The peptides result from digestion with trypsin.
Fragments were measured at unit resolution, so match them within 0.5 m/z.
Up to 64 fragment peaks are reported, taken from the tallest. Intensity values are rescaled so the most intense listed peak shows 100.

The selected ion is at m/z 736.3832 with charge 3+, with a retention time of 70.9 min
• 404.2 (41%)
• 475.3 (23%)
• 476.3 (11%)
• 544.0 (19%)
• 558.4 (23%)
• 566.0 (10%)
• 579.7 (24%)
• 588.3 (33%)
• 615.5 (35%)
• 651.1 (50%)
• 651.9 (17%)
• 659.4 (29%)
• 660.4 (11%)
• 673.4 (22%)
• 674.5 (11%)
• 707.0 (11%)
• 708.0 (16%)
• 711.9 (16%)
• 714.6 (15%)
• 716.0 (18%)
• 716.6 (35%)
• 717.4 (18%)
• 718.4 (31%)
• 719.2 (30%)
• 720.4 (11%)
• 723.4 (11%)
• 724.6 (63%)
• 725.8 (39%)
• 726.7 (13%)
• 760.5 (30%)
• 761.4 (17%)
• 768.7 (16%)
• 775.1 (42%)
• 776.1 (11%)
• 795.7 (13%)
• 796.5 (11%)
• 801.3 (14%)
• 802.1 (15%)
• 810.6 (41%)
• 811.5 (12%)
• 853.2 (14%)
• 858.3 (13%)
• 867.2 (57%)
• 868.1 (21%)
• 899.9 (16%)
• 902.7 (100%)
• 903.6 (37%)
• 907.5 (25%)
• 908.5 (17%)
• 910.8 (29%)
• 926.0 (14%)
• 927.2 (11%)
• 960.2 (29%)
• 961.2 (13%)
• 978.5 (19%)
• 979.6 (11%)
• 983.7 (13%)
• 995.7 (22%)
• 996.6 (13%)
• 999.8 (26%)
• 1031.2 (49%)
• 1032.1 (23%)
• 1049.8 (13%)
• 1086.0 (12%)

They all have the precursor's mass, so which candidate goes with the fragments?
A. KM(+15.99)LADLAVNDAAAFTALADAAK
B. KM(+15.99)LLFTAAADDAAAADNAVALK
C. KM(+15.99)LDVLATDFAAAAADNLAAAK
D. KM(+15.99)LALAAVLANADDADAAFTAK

The peptide is KM(+15.99)LADLAVNDAAAFTALADAAK (A). The b and y ions that match come to 21 for A, 5 for B, 8 for C and 5 for D.

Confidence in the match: very strong
What each peak is: 404.2 -> y4; 475.3 -> y5; 588.3 -> y6; 615.5 -> b12²⁺; 651.1 -> b13²⁺; 659.4 -> y7; 660.4 -> y7 13C; 724.6 -> b14²⁺; 760.5 -> y8 or y16²⁺; 775.1 -> b15²⁺; 810.6 -> b16²⁺; 867.2 -> b17²⁺; 902.7 -> b18²⁺; 907.5 -> y9; 908.5 -> y9 13C; 960.2 -> b19²⁺; 978.5 -> y10; 979.6 -> y10 13C; 995.7 -> b20²⁺; 1031.2 -> b21²⁺